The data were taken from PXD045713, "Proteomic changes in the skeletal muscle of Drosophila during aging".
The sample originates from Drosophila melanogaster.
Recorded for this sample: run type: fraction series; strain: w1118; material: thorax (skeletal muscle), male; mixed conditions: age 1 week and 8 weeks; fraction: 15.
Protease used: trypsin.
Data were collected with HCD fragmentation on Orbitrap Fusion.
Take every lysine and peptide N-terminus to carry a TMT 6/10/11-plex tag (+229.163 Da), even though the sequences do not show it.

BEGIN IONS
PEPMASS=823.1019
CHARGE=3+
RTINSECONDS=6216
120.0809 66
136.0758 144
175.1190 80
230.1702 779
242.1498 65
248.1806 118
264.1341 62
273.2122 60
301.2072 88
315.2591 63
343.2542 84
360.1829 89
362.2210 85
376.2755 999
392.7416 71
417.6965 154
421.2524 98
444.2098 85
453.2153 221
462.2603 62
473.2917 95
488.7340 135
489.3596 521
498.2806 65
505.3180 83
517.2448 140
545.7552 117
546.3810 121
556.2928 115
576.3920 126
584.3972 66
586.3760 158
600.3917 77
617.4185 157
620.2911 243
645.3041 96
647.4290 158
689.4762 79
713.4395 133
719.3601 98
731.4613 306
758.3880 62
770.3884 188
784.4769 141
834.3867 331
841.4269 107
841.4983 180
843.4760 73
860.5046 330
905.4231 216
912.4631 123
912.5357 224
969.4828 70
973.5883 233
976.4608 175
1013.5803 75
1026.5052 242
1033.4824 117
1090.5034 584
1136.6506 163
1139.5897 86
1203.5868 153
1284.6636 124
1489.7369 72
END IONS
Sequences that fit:
* GM(+15.99)ADVDAAGGIQYLENQLK: 0.99
Modified residues: oxidation on M2 | Molecular formula: C101[13C]8H177N25[15N]2O35S | Mass error: +0.3 ppm | Share of listed intensity explained: 63% | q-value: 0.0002 | Observed mass: 2466.284 Da
Fragment ions: y1 (376.2755), y2 (489.3596), y3 (617.4185), y4 (731.4613), y5 (860.5046), y6 (973.5883), y7 (1136.6506), b4 (620.2911), b5 (719.3601), b6 (834.3867), b7 (905.4231), b8 (976.4608), b9 (1033.4824), b10 (1090.5034), b11 (1203.5868), y3-NH3 (600.3917), y5-NH3 (843.4760), b4-CH4SO (556.2928), b6-CH4SO (770.3884), b7-CH4SO (841.4269), b8-CH4SO (912.4631), b9-CH4SO (969.4828), b10-CH4SO (1026.5052), b11-CH4SO (1139.5897), int. IQ (242.1498), imm. Y (136.0758), tag ion (230.1702)